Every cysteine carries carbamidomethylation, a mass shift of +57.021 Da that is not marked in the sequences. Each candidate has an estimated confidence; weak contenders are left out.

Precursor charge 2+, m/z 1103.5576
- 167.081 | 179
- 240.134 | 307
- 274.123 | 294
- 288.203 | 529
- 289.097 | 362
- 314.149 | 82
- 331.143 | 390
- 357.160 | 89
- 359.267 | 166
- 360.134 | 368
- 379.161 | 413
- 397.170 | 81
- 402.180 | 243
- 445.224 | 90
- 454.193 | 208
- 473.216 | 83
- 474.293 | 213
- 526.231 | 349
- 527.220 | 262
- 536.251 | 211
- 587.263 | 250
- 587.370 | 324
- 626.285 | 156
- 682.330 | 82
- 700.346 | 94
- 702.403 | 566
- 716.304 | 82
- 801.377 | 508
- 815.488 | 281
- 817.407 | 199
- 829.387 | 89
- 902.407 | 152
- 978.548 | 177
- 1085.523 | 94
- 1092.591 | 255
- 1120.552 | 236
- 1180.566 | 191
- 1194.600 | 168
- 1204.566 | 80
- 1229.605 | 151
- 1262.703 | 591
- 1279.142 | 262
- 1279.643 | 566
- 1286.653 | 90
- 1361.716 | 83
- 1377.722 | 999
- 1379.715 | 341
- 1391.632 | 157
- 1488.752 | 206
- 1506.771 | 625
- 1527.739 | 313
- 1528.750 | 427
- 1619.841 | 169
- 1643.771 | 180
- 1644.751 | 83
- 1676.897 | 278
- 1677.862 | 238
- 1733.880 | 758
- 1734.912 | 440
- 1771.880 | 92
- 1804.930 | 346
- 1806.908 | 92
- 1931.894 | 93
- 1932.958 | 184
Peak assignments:
m/z 359.267: y3
m/z 474.293: y4
m/z 587.370: y5
m/z 702.403: y6
m/z 815.488: y7
m/z 978.548: y8
m/z 1092.591: y9
m/z 1262.703: y11
m/z 1377.722: y12
m/z 1506.771: y13
m/z 1619.841: y14
m/z 1676.897: y15
m/z 1733.880: y16
m/z 1804.930: y17
m/z 1932.958: y19
m/z 274.123: b2
m/z 331.143: b3
m/z 402.180: b4
m/z 473.216: b5
m/z 587.263: b7
m/z 700.346: b8
m/z 829.387: b9
m/z 1391.632: b14
m/z 1488.752: y13-H2O
m/z 682.330: b8-H2O
m/z 445.224: a5
m/z 289.097: int. CGA
m/z 360.134: int. CGAA
Rank 1: LCGAAGGLEN[Deamidated]GLNYIDLDLVK
Certainty: almost certain, 99%
Other contenders: none found
Modified residues: deamidation on N10; Formula: C96H156N24O33S; Calculated mass: 2205.0987 Da; Error: +0.9 ppm; Matched intensity: 52%; Bond coverage: 16 of 20; From protein: Insulin receptor substrate 1 (IRS1, P35568); Residues the ladder does not order: L1-C2, G11-L12, L19-K21

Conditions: The sample under study is from Homo sapiens. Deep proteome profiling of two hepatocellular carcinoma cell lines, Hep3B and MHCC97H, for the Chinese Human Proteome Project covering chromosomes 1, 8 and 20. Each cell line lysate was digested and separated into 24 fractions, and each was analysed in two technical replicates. The sample: run type: fraction series; strain: MHCC97H; material: cells; health: hepatocellular carcinoma; method: Q Exactive, data-dependent LC-MS/MS; fraction: fraction 8. Tandem mass spectra were obtained by HCD.